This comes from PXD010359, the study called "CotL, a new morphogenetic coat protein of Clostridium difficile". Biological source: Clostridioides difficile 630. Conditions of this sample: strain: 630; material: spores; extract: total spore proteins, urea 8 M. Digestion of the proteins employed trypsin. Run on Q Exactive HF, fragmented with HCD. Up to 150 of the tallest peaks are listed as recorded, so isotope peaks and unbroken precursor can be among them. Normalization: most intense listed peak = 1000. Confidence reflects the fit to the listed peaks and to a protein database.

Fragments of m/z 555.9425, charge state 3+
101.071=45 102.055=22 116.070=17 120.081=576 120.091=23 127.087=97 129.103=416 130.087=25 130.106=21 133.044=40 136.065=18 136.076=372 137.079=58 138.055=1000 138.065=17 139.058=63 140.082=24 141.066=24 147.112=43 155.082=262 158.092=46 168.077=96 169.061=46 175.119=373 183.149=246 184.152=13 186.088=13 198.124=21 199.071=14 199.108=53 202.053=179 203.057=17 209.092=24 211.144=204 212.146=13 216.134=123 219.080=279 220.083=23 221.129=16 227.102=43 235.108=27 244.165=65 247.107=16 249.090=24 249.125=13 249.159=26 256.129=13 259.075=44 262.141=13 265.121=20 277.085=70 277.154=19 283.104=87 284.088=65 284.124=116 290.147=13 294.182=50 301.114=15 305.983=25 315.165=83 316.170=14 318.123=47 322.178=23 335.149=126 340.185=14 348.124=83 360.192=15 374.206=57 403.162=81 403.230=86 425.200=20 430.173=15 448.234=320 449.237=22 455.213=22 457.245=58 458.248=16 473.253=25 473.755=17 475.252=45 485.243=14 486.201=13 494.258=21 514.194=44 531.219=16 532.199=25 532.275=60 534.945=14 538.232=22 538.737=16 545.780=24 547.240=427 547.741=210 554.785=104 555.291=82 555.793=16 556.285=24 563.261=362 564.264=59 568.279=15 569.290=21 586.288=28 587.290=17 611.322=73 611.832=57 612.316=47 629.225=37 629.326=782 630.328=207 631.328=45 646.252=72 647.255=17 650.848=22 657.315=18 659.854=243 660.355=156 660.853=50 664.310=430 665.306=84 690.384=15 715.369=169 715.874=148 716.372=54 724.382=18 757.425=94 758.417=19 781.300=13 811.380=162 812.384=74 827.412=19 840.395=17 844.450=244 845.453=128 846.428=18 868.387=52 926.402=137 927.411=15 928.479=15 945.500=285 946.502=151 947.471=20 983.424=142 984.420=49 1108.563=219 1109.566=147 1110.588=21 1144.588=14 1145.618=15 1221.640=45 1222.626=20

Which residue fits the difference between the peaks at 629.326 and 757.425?
Measured gap 128.099 versus residue mass 128.095: a match to lysine (K).

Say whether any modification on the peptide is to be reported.
Yes. Mods: oxidation on M2.

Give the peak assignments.
175.12 [y_1] | 290.15 [y_2] | 403.23 [y_3] | 532.28 [y_4] | 629.33 [y_5] | 315.17 [y_5(2+)] | 757.43 [y_6] | 844.45 [y_7] | 945.50 [y_8] | 473.25 [y_8(2+)] | 1108.56 [y_9] | 1221.64 [y_10] | 611.32 [y_10(2+)] | 659.85 [y_11(2+)] | 724.38 [y_12(2+)] | 219.08 [b_2] | 348.12 [b_3] | 158.09 [y_1-NH3] | 827.41 [y_7-NH3] | 928.48 [y_8-NH3] | 545.78 [y_9-H2O(2+)] | 650.85 [y_11-H2O(2+)] | 715.37 [y_12-H2O(2+)] | 155.08 [b_2-CH4SO] | 284.12 [b_3-CH4SO] | 494.26 [b_5-CH4SO] | 322.18 [internal EPL-H2O] | 340.19 [internal EPL] | 374.21 [internal PLY] | 455.21 [internal PELD] | 475.25 [internal PLYT] | 690.38 [internal PLYTSK] | 102.06 [imm. E] | 136.08 [imm. Y] | 137.08 [imm. Y isotope] | 220.08 [b_2 isotope] | 473.76 [y_8(2+) isotope] | 630.33 [y_5 isotope] | 631.33 [y_5 2nd isotope] | 660.36 [y_11(2+) isotope] | 660.85 [y_11(2+) 2nd isotope] | 715.87 [y_12-H2O(2+) isotope] | 716.37 [y_12-H2O(2+) 2nd isotope] | 845.45 [y_7 isotope] | 946.50 [y_8 isotope] | 1109.57 [y_9 isotope]

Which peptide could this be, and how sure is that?
AM[Oxidation]EPLYTSKPELDR (confidence 0.99)

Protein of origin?
Anti-sigma F factor (spoIIAB, Q189W4), residues 92 to 105.

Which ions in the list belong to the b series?
b2 and b3.